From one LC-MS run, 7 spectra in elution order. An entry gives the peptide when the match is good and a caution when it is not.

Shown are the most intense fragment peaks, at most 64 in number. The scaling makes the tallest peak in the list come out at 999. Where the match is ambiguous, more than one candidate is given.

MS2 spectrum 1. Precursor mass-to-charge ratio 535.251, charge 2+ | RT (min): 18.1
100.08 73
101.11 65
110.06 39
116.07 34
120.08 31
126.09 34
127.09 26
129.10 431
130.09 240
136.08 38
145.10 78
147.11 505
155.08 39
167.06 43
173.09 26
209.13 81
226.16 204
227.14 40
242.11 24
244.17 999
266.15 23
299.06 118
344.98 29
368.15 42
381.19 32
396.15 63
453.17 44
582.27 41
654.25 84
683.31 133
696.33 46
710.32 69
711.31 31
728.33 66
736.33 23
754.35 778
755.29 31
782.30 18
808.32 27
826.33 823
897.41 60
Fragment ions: 147.11 -> y1 +K; 244.17 -> y2 +P; 696.33 -> y6; 897.41 -> y8 +SN; 173.09 -> b2 +AT; 826.33 -> b8; 129.10 -> y1-H2O; 130.09 -> y1-NH3; 226.16 -> y2-H2O; 227.14 -> y2-NH3; 155.08 -> b2-H2O; 242.11 -> b3-H2O; 808.32 -> b8-H2O; 145.10 -> a2; 453.17 -> int. PAFD[+21.9819]; 101.11 -> imm K; 120.08 -> imm F
Possible peptides: {"ATSNPAFDPK and a sodium ion in place of a proton (+21.982 Da), position not fixed by the fragments": "40%"}

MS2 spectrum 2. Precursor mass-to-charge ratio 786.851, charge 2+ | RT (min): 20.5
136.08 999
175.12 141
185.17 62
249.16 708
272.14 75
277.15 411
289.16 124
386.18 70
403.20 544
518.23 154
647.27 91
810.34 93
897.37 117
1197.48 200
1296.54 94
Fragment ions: 175.12 -> y1 +R; 289.16 -> y2 +N; 403.20 -> y3 +N; 518.23 -> y4 +N[+0.9840]; 647.27 -> y5 +E; 810.34 -> y6 +Y; 897.37 -> y7 +S; 1197.48 -> y10 +GNE; 1296.54 -> y11 +V; 277.15 -> b2 +YL; 272.14 -> y2-NH3; 386.18 -> y3-NH3; 249.16 -> a2; 136.08 -> imm Y
Possible peptides: {"YLVGNESYEN[+0.9840]NNR": "80%", "YLVGNESYENN[+0.9840]NR": "15%"}

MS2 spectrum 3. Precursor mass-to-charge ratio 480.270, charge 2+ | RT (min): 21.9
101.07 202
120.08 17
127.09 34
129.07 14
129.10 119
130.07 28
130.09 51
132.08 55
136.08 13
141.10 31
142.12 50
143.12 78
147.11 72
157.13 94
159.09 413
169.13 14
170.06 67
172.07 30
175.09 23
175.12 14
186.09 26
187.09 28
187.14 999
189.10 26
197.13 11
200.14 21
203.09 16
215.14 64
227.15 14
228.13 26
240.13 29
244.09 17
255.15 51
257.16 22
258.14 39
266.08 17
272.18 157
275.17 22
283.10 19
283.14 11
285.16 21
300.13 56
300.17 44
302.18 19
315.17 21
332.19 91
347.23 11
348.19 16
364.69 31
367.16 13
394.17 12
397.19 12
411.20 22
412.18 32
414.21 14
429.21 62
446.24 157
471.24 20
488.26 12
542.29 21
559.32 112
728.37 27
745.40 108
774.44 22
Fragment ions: 147.11 -> y1 +K; 275.17 -> y2 +Q; 332.19 -> y3 +G; 446.24 -> y4 +N; 559.32 -> y5 +I; 745.40 -> y6 +W; 215.14 -> b2 +TL; 129.10 -> y1-H2O; 130.09 -> y1-NH3; 257.16 -> y2-H2O; 258.14 -> y2-NH3; 315.17 -> y3-NH3; 429.21 -> y4-NH3; 542.29 -> y5-NH3; 728.37 -> y6-NH3; 364.69 -> y6-NH3++; 197.13 -> b2-H2O; 187.14 -> a2; 172.07 -> int. NG; 186.09 -> int. GQ; 228.13 -> int. IN; 272.18 -> int. LW-CO; 285.16 -> int. ING; 300.13 -> int. NGQ; 300.17 -> int. LW; 414.21 -> int. WIN; 471.24 -> int. WING; 101.07 -> imm Q; 159.09 -> imm W
Possible peptides: {"TLWINGQK": "99%"}
Modifications: none; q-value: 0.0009

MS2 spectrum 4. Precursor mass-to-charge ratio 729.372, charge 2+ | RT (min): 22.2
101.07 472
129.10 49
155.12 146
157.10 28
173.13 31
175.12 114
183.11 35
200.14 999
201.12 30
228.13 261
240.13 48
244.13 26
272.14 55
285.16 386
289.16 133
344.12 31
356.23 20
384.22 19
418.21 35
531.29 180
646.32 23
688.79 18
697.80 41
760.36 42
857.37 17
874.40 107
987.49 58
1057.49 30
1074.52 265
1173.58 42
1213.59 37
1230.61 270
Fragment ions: 175.12 -> y1 +R; 289.16 -> y2 +N; 418.21 -> y3 +E; 531.29 -> y4 +L; 646.32 -> y5 +D; 760.36 -> y6 +N; 874.40 -> y7 +N; 987.49 -> y8 +L; 1074.52 -> y9 +S; 1173.58 -> y10 +V; 1230.61 -> y11 +G; 228.13 -> b2 +[+57.0215]-AV; 285.16 -> b3 +G; 384.22 -> b4 +V; 272.14 -> y2-NH3; 857.37 -> y7-NH3; 1057.49 -> y9-NH3; 1213.59 -> y11-NH3; 101.07 -> a1; 200.14 -> a2; 356.23 -> a4; 129.10 -> int. VG-CO; 157.10 -> int. VG; 173.13 -> int. SL-CO; 183.11 -> int. SL-H2O; 201.12 -> int. SL; 244.13 -> int. GVS; 344.12 -> int. NND
Possible peptides: {"[+57.0215]-AVGVSLNNDLENR": "70%"}

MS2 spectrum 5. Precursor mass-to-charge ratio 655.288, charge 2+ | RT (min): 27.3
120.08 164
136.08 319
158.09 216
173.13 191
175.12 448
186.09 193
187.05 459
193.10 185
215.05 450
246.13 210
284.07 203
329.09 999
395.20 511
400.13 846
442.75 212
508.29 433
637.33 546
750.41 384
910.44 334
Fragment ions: 175.12 -> y1 +R; 395.20 -> y3 +GY; 508.29 -> y4 +I; 637.33 -> y5 +E; 750.41 -> y6 +I; 910.44 -> y7 +C[+57.0215]; 215.05 -> b2 +C[+39.9949]A; 329.09 -> b3 +N; 400.13 -> b4 +A; 158.09 -> y1-NH3; 187.05 -> a2; 186.09 -> int. AN; 136.08 -> imm Y
Possible peptides: {"C[+39.9949]ANAC[+57.0215]IEIGYR": "75%"}

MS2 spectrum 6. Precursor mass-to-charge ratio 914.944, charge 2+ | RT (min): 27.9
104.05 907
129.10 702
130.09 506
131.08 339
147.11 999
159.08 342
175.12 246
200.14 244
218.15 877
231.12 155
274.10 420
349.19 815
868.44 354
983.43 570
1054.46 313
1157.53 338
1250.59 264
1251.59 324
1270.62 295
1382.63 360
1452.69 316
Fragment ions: 147.11 -> y1 +K; 218.15 -> y2 +A; 349.19 -> y3 +M; 1157.53 -> y11; 1270.62 -> y12 +L; 159.08 -> b2 +SA; 274.10 -> b3 +D; 983.43 -> b10; 1054.46 -> b11 +A; 1250.59 -> b13 +PV; 129.10 -> y1-H2O; 130.09 -> y1-NH3; 200.14 -> y2-H2O; 131.08 -> a2; 231.12 -> int. VM; 104.05 -> imm M; 1251.59 -> b13 isotope
Possible peptides: {"SADATLLSSDAPVMVMAK with a sodium ion in place of a proton (+21.982 Da) (unlocalised)": "90%"}

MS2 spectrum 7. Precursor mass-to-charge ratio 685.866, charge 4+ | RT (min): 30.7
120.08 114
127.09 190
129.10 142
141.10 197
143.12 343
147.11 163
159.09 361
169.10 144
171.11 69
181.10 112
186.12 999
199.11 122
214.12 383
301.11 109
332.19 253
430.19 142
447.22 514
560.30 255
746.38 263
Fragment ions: 147.11 -> y1 +K; 332.19 -> y3 +GQ; 447.22 -> y4 +N[+0.9840]; 560.30 -> y5 +I; 746.38 -> y6 +W; 214.12 -> b2 +NV; 129.10 -> y1-H2O; 430.19 -> y4-NH3; 186.12 -> a2; 171.11 -> int. TP-CO; 181.10 -> int. TP-H2O; 199.11 -> int. TP; 301.11 -> int. N[+0.9840]GQ; 120.08 -> imm F; 159.09 -> imm W
Possible peptides: {"NVETTLFQHAITPTLNTLWIN[+0.9840]GQK": "85%"}
Modifications: deamidation on N21; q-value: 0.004

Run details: The digest was prepared with trypsin. Instrument: Q Exactive.